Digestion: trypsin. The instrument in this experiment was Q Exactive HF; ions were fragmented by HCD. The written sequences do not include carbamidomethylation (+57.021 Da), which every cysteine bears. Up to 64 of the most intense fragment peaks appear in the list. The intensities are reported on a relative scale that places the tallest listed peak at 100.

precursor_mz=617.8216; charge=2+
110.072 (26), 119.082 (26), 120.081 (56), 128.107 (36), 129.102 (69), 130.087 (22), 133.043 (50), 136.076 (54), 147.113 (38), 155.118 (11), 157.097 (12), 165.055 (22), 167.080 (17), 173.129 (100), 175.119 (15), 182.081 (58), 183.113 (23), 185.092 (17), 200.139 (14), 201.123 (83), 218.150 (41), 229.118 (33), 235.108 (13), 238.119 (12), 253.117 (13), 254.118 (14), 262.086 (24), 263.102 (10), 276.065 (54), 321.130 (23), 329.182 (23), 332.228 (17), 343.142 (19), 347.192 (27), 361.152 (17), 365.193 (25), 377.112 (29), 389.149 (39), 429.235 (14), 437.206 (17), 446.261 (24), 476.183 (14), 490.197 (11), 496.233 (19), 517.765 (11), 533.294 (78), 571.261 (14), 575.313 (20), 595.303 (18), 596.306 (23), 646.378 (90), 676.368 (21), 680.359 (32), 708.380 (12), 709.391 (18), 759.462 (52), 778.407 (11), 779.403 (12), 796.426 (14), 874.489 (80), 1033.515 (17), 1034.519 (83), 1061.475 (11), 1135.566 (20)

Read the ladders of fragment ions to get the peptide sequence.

The neutral mass is 1233.629 Da for the 2+ precursor at m/z 617.8216.

Stepping through the y ions from the C-terminus, beginning from water plus a proton (19.018):
y1 147.113: +128.095 = K
y2 218.150: +71.037 = A
y3 347.192: +129.042 = E
y4 446.261: +99.069 = V
y5 533.294: +87.033 = S
y6 646.378: +113.084 = L/I
y7 759.462: +113.084 = L/I
y8 874.489: +115.027 = D
y9 1034.519: +160.030 = C(+57.02)
y10 1135.566: +101.047 = T
MH+ minus the last y ion: 99.07 = V

From a start of one proton (1.007), the b ions read from the N-terminal end:
b2 201.123: +200.116 = a mass that would fit L/I + S, or T + V
b3 361.152: +160.029 = C(+57.02)
b4 476.183: +115.031 = D

It matches VTCDILSVEAK, which is 1233.627 Da by calculation. Note that the steps do not separate L from I.

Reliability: secure
Matched peaks: {"147.113": "y1", "218.150": "y2", "347.192": "y3", "446.261": "y4", "533.294": "y5", "646.378": "y6", "759.462": "y7", "874.489": "y8", "1034.519": "y9", "517.765": "y9++", "1135.566": "y10", "201.123": "b2", "361.152": "b3", "476.183": "b4", "129.102": "y1-H2O", "130.087": "y1-NH3", "200.139": "y2-H2O", "329.182": "y3-H2O", "429.235": "y4-NH3", "183.113": "b2-H2O", "343.142": "b3-H2O", "173.129": "a2", "229.118": "internal-DI", "262.086": "internal-TC", "276.065": "internal-CD", "377.112": "internal-TCD", "389.149": "internal-CDI", "490.197": "internal-TCDI", "133.043": "imm C(cam)"}
Likely co-fragmented peptide: VQHMVISPSAY, charge 2, m/z 616.31; its peaks: y1 182.081, y2 253.117, b3 365.193, y4 437.206, b4 496.233, b5 595.303